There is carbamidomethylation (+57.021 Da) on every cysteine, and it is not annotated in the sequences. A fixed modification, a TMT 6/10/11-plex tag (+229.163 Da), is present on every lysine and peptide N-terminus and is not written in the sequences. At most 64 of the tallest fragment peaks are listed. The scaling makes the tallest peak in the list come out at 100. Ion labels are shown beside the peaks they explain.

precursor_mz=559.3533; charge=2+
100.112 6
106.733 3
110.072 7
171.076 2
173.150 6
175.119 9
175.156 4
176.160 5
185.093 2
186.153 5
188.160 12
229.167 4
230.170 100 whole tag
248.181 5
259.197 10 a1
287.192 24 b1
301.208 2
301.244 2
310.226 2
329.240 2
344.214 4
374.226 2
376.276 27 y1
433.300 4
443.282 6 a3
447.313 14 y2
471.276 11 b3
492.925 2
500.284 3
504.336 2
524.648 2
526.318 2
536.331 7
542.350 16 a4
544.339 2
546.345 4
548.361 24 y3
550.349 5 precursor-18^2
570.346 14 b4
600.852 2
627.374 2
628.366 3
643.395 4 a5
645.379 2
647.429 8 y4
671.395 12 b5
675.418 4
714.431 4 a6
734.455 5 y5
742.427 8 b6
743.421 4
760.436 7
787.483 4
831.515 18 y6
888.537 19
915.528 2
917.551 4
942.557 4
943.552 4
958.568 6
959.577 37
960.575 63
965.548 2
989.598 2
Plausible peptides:
#1 GPSVTAK (99%)
Mods: only the fixed ones; Elemental formula: C44[13C]8H90N10[15N]2O14; Mass error: +1.1 ppm; Backbone bonds with an ion: 6 of 6; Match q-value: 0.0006; Protein: Peptidyl-prolyl cis-trans isomerase C (PPIC, P45877); Taxon: Homo sapiens; Observed mass: 1116.692 Da; Order not fixed by the main ion series: none

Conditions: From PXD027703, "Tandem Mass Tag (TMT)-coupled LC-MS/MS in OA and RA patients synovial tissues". The sample was obtained from Homo sapiens. Proteins were subjected to digestion with trypsin. Instrument: Q Exactive; fragmentation: HCD.